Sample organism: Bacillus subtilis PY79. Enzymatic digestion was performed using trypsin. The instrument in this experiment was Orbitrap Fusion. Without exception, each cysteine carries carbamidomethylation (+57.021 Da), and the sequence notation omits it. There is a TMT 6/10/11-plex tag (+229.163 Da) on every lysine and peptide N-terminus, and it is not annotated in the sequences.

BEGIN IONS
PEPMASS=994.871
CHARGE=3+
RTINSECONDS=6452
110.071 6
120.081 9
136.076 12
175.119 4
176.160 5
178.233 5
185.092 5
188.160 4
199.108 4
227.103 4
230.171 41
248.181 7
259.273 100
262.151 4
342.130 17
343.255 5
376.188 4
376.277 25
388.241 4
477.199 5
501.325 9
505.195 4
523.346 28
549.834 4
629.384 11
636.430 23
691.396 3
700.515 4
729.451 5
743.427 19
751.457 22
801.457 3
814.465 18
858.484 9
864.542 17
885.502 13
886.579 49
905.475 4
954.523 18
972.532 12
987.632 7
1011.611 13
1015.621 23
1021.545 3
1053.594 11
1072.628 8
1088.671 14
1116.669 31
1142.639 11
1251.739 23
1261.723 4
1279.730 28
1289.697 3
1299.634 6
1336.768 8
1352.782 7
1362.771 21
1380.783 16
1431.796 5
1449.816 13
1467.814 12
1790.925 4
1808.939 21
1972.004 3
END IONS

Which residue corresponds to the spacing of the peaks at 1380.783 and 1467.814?
Between the peaks lies a gap of 87.031, matching serine (S), for which the residue mass is 87.032.

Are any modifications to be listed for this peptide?
None to report.

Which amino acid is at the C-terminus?
K = lysine.

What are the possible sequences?
LKADETYTSPEDYFLDIFK
Match confidence: 99%

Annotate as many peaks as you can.
120.081 -> immonium F, 136.076 -> immonium Y, 185.092 -> SP internal, 199.108 -> PE-CO internal, 227.103 -> PE internal, 230.171 -> cleaved tag, 342.130 -> PED internal, 343.255 -> b1, 376.188 -> FLD internal, 376.277 -> y1, 505.195 -> PEDY internal, 523.346 -> y2, 549.834 -> b6-H2O 2+, 636.430 -> y3, 700.515 -> b2, 751.457 -> y4, 864.542 -> y5, 886.579 -> b4, 987.632 -> a5, 1011.611 -> y6, 1015.621 -> b5, 1088.671 -> a6, 1116.669 -> b6, 1251.739 -> a7, 1261.723 -> b7-H2O, 1279.730 -> b7, 1289.697 -> y8, 1352.782 -> a8, 1362.771 -> b8-H2O, 1380.783 -> b8, 1449.816 -> b9-H2O, 1467.814 -> b9, 1790.925 -> b12-H2O, 1808.939 -> b12, 1972.004 -> b13

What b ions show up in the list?
b1, b2, b4, b5, b6, b7, b8, b9, b12 and b13.